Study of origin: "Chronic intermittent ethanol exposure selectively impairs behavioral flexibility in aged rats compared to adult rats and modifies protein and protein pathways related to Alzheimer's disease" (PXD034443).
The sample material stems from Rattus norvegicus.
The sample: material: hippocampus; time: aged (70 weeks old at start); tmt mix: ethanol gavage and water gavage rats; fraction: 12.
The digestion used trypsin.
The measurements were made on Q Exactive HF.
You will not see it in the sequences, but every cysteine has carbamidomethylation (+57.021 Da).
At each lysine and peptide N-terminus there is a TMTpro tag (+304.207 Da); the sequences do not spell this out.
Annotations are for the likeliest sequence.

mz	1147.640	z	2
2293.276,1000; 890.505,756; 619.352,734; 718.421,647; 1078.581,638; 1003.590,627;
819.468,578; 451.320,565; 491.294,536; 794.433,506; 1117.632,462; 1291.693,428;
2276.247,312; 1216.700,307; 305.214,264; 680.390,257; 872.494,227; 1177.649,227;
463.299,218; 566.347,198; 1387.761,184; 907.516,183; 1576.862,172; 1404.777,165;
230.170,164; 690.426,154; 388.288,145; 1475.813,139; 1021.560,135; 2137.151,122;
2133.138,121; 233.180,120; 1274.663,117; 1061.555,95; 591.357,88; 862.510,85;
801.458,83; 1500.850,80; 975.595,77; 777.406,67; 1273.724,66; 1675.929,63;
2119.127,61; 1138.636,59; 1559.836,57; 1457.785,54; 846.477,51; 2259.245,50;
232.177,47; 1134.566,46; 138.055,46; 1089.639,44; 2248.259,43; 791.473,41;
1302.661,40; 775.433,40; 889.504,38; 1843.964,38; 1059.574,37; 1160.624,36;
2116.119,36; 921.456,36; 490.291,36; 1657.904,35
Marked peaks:
- 890.505: b5
- 619.352: b2
- 718.421: b3
- 1078.581: y7
- 1003.590: b6
- 819.468: b4
- 451.320: y1
- 491.294: b1
- 794.433: y4
- 1117.632: b7
- 1291.693: y9
- 1216.700: b8
- 305.214: intact tag
- 680.390: y3
- 872.494: b5-H2O
- 1177.649: y8
- 463.299: a1
- 566.347: y2
- 1387.761: b10
- 907.516: y5
- 1576.862: y12
- 1404.777: y10
- 690.426: a3
- 1475.813: y11
- 1021.560: y6
- 1274.663: y9-NH3
- 1061.555: y7-NH3
- 591.357: a2
- 862.510: a5
- 801.458: b4-H2O
- 1500.850: b11
- 975.595: a6
- 777.406: y4-NH3
- 1273.724: b9
- 1675.929: y13
- 1138.636: prec-H2O^2
- 1559.836: y12-NH3
- 1089.639: a7
- 791.473: a4
- 889.504: y5-H2O
- 1843.964: b14
- 1160.624: y8-NH3
- 1657.904: y13-H2O
Call: WQVTAINVGNINNDK, probability 0.99
Mods: only the fixed ones; Molecular formula: C89[13C]14H166N24[15N]4O30; Monoisotopic mass: 2293.2676 Da; Share of listed intensity explained: 80%; Cleavages seen: 14 of 14; Species: Rattus norvegicus; Observed mass: 2293.265 Da; Stretches of unproven order: none